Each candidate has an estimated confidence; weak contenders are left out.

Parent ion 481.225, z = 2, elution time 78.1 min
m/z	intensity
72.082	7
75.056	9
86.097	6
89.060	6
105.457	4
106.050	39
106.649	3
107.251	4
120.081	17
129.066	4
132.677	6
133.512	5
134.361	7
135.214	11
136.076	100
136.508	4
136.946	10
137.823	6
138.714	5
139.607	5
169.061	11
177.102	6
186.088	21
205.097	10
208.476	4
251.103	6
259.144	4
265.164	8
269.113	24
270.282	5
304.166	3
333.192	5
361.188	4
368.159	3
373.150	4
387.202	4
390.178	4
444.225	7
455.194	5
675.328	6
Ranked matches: {"GQFGVGFYS": "very high, 99%"}
Elemental formula: C46H60N10O13 | Monoisotopic mass: 960.4341 Da | Bond coverage: 4 of 8 | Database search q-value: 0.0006 | Order not fixed by the main ion series: G1-Q2, F3-G4, V5-F7
Explained peaks:
mz,ion
72.082,imm. V
106.050,y1
120.081,imm. F
136.076,imm. Y
169.061,b2-17
177.102,int. FG-28
186.088,b2
205.097,int. FG
251.103,y2-18
269.113,y2
304.166,int. FGV
361.188,int. FGVG
368.159,int. GFY
373.150,b4-17
390.178,b4
455.194,y4-18
675.328,b7-18

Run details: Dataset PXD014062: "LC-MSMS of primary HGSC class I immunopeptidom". The sample originates from Homo sapiens. The sample: material: ovarian tumor tissue; clinical group: high-grade serous ovarian carcinoma; extract: MHC class I immunoprecipitated peptides (W6/32). Measurement was carried out with no protease digestion. Source instrument: Q Exactive HF.